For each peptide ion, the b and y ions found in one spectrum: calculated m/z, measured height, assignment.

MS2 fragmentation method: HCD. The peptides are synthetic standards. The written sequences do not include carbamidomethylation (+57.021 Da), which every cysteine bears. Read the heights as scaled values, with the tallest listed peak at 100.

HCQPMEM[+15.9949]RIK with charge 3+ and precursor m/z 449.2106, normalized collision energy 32
147.113 11 y1
213.581 3 b3²⁺
262.108 14 b4²⁺
282.170 3 y4²⁺
298.097 20 b2
416.298 2 y3
426.155 100 b3
460.738 9 y7²⁺
523.208 2 b4
543.718 7 b8²⁺
563.333 11 y4
604.783 4 y9²⁺
654.249 5 b5
692.376 23 y5
823.416 9 y6
920.469 8 y7

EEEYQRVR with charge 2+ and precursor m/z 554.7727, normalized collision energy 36
175.119 100 y1
259.092 44 b2
274.187 34 y2
279.677 3 y4²⁺
361.209 77 y5²⁺
388.135 17 b3
425.730 79 y6²⁺
430.288 4 y3
490.251 78 y7²⁺
558.347 12 y4
721.410 12 y5
835.358 35 b6
850.453 11 y6
934.427 17 b7

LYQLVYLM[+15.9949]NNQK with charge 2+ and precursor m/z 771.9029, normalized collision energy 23
147.113 7 y1
275.171 3 y2
277.155 15 b2
389.214 6 y3
405.213 66 b3
463.724 2 y7²⁺
503.257 14 y4
513.258 1 y8²⁺
518.297 40 b4
569.800 1 y9²⁺
617.366 37 b5
633.829 22 y10²⁺
650.293 27 y5
715.361 5 y11²⁺
763.377 50 y6
780.429 12 b6
893.513 6 b7
926.440 100 y7
1025.508 44 y8
1040.548 3 b8
1138.593 26 y9
1154.591 1 b9
1266.651 8 y10
1268.634 2 b10
1396.693 2 b11

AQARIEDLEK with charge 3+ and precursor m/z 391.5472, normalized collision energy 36
147.113 100 y1
200.103 21 b2
214.124 1 b4²⁺
271.140 1 b3
276.155 30 y2
389.239 24 y3
427.241 7 b4
487.269 15 y8²⁺
504.266 9 y4
551.299 4 y9²⁺
633.309 6 y5
669.368 2 b6
746.393 5 y6
784.395 14 b7
973.531 3 y8

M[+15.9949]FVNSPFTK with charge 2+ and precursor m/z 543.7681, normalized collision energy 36
147.113 37 y1
248.160 61 y2
295.111 44 b2
394.180 33 b3
395.229 15 y3
492.282 100 y4
508.222 3 b4
579.314 41 y5
595.254 5 b5
693.357 73 y6
792.425 66 y7
939.493 22 y8

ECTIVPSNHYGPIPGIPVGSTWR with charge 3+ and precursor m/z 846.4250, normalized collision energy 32
175.119 7 y1
290.081 22 b2
361.198 2 y2
391.128 26 b3
401.714 17 y7²⁺
462.246 2 y3
504.212 12 b4
549.278 2 y4
603.281 4 b5
606.299 18 y5
705.368 5 y6
750.404 2 y14²⁺
802.421 100 y7
818.933 7 y15²⁺
868.427 4 b16²⁺
875.955 2 y16²⁺
919.471 3 y17²⁺
966.488 3 b18²⁺
967.997 61 y18²⁺
972.526 8 y9
1017.531 21 y19²⁺
1069.579 72 y10
1074.073 5 y20²⁺
1124.597 5 y21²⁺
1182.663 2 y11
1279.716 13 y12
1336.737 32 y13
1468.689 3 b13
1499.801 13 y14
1636.859 2 y15
1735.847 1 b16

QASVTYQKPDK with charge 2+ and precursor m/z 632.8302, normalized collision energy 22
147.113 22 y1
200.103 75 b2
287.135 17 b3
359.193 70 y3
386.203 16 b4
440.232 8 y7²⁺
487.287 19 y4
533.282 38 y9²⁺
559.777 15 b10²⁺
568.801 24 y10²⁺
650.314 5 b6
778.409 43 y6
879.457 100 y7
906.468 18 b8
978.525 32 y8
1065.557 89 y9
1118.548 12 b10
1136.595 10 y10

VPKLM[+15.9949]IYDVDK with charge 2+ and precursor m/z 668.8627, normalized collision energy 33
147.113 25 y1
197.128 12 b2
262.140 27 y2
325.223 10 b3
349.717 1 b6²⁺
361.208 22 y3
438.307 11 b4
476.235 9 y4
488.762 2 b8²⁺
538.296 1 b9²⁺
570.802 21 y9²⁺
585.343 4 b5
595.810 2 b10²⁺
619.328 100 y10²⁺
639.298 11 y5
698.427 4 b6
752.383 9 y6
861.490 2 b7
899.418 13 y7
976.517 11 b8
1012.502 21 y8
1075.586 2 b9
1140.597 11 y9
1190.613 3 b10
1237.650 4 y10

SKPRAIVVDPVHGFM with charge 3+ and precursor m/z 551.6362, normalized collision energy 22
150.058 10 y1
216.134 22 b2
297.127 3 y2
327.208 8 b6²⁺
344.168 7 y6²⁺
354.148 2 y3
376.742 22 b7²⁺
401.681 3 y7²⁺
426.277 22 b8²⁺
451.215 5 y8²⁺
483.790 29 b9²⁺
491.207 4 y4
581.851 4 b11²⁺
650.380 7 b12²⁺
653.409 4 b6
678.891 7 b13²⁺
687.328 23 y6
719.387 100 y13²⁺
802.355 16 y7
851.546 2 b8
901.424 9 y8
966.573 2 b9
1000.492 2 y9

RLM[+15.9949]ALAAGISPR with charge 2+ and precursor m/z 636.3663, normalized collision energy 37
175.119 88 y1
270.192 13 b2
272.172 100 y2
336.195 14 y7²⁺
336.697 10 b6²⁺
359.204 30 y3
529.309 26 y5
600.346 48 y6
601.349 14 b5
671.383 90 y7
672.386 46 b6
784.468 67 y8
800.445 84 b8
855.505 85 y9
913.529 26 b9
1000.561 40 b10

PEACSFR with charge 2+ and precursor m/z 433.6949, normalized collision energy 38
175.119 40 y1
227.103 34 b2
298.140 8 b3
322.187 8 y2
409.219 17 y3
569.250 23 y4
640.287 100 y5
769.330 100 y6